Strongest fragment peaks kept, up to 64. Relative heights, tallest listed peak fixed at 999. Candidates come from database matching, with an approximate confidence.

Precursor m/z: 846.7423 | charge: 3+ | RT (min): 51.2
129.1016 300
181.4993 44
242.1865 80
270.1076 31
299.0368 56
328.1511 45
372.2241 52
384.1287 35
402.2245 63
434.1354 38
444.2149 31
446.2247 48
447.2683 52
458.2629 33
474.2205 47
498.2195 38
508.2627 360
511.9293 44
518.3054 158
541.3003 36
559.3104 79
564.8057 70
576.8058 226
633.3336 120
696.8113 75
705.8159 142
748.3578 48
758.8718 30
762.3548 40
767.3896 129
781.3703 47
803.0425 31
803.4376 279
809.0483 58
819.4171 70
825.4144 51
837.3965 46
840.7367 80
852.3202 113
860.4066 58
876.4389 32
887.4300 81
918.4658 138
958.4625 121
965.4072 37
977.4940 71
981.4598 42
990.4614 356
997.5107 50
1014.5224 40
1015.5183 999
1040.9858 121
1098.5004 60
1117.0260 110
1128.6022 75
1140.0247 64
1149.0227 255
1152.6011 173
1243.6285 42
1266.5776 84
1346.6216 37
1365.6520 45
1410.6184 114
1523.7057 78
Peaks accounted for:
  1015.52 y10
  508.26 y10²⁺
  990.46 y20²⁺
  129.10 y1-H2O
  803.44 y8
  1149.02 y23²⁺
  518.31 y5
  705.82 b14²⁺
  918.47 y9
  1040.99 y21²⁺
  958.46 y20-CH4SO²⁺
  633.33 y6
  1410.62 b14
  1117.03 y23-CH4SO²⁺
  242.19 b2
  840.74 p-H2O³⁺
  559.31 b5
  1523.71 b15
  696.81 b14-H2O²⁺
  1128.60 y11
  977.49 b9
  564.81 y11²⁺
  1140.02 y23-H2O²⁺
  402.22 y8²⁺
  1098.50 y22²⁺
  860.41 y18²⁺
  809.05 y24³⁺
  447.27 y4
  825.41 p-CH4SO³⁺
  997.51 y10-H2O
  446.22 internal KTDT
  781.37 y16²⁺
  981.46 y20-H2O²⁺
  1243.63 y12
  762.35 b15²⁺
  498.22 internal PN(deam)GLD
  1346.62 b14-CH4SO
  541.30 b5-H2O
  458.26 b4
  270.11 internal PN(deam)G
Interpretation: IKTDTPYGTGGGM(ox)DLPN(deam)GLDASGRK (confident)
Error: -0.7 ppm
Matched intensity: 76%
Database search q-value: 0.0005
From protein: Photosystem II 10 kDa polypeptide, chloroplastic (KIW84_010153, A0A9D5BDU1)
Position in protein: 43-67

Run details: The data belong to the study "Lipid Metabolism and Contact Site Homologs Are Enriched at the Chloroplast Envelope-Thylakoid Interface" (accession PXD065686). The sample material stems from Lathyrus oleraceus. Sample conditions: material: chloroplast membrane fraction; extract: sucrose gradient membrane fraction, in-gel tryptic digest. Enzyme used for proteolysis: trypsin. Which instrument? Orbitrap Eclipse.